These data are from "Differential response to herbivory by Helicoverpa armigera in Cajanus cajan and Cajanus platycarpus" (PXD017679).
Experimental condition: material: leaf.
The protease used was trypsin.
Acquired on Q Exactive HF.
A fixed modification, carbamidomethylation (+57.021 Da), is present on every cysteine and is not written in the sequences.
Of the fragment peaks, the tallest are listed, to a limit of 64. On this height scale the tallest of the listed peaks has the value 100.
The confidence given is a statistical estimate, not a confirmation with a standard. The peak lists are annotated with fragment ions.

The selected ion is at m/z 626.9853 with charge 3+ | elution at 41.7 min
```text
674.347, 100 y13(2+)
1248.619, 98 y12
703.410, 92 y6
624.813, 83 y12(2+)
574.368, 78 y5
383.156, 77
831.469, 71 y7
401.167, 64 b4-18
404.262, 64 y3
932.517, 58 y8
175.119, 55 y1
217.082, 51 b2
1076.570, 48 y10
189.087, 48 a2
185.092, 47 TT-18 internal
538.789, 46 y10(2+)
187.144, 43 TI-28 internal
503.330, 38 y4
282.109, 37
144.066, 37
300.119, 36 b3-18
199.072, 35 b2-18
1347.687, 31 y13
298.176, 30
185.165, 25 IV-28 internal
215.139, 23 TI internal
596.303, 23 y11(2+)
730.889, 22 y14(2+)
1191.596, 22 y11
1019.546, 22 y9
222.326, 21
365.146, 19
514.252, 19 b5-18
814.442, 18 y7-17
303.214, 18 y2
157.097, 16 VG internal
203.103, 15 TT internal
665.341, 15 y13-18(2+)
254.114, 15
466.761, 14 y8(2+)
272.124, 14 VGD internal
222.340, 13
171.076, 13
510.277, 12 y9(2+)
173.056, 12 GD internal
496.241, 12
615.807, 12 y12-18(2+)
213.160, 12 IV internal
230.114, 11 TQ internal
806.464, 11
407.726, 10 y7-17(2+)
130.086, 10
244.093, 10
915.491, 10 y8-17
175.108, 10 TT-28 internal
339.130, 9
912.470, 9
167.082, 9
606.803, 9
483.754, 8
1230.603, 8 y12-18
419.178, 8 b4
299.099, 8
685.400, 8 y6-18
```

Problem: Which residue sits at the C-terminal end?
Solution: Arginine, R.

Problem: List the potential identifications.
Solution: DTTTIVGDGSTQEAVTKR - 99%

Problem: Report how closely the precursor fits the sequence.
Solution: The calculated m/z is 626.9850, so the error is +0.5 ppm.

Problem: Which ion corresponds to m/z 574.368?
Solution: At m/z 574.368: y5, corresponding to the last 5 residues (AVTKR), charge 1+.

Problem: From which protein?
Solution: RuBisCO large subunit-binding protein subunit beta, chloroplastic (KK1_014420, A0A151SW31), residues 379 to 396.

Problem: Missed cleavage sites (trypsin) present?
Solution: 1, after K17.